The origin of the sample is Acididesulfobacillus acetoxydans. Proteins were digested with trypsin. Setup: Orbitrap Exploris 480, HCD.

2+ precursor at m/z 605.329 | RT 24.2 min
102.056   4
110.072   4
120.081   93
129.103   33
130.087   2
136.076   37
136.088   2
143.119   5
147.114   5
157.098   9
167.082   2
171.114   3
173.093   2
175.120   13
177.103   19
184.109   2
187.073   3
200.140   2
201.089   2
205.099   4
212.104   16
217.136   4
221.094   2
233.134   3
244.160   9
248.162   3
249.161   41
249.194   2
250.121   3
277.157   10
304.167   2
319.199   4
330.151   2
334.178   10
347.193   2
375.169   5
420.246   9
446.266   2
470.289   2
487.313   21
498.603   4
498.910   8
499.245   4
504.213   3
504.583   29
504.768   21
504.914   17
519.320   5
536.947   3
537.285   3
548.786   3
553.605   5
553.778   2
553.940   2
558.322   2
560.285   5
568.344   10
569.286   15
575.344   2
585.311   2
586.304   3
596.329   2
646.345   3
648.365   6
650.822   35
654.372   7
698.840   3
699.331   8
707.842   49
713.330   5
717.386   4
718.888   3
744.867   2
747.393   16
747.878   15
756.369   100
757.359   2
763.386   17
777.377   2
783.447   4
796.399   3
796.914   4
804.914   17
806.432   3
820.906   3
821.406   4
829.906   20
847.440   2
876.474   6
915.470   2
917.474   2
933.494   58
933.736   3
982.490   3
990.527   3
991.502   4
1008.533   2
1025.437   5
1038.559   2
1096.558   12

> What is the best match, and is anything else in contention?
  LYGLDEVTATK | 0.99

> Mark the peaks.
102.056 = E immonium, 129.103 = y1-H2O, 130.087 = y1-NH3, 136.076 = Y immonium, 147.114 = y1, 248.162 = y2, 249.161 = a2, 277.157 = b2, 319.199 = y3, 334.178 = b3, 420.246 = y4, 519.320 = y5, 548.786 = y10++, 596.329 = prec-H2O++, 648.365 = y6, 763.386 = y7, 876.474 = y8, 933.494 = y9, 1096.558 = y10
Probable co-eluting peptide: ADVLKAQGLAEAEAVEAK (3+, m/z 605.00): 187.073 = b2, 347.193 = y3, 446.266 = y4, 646.345 = y6, 717.386 = y7, 783.447 = b8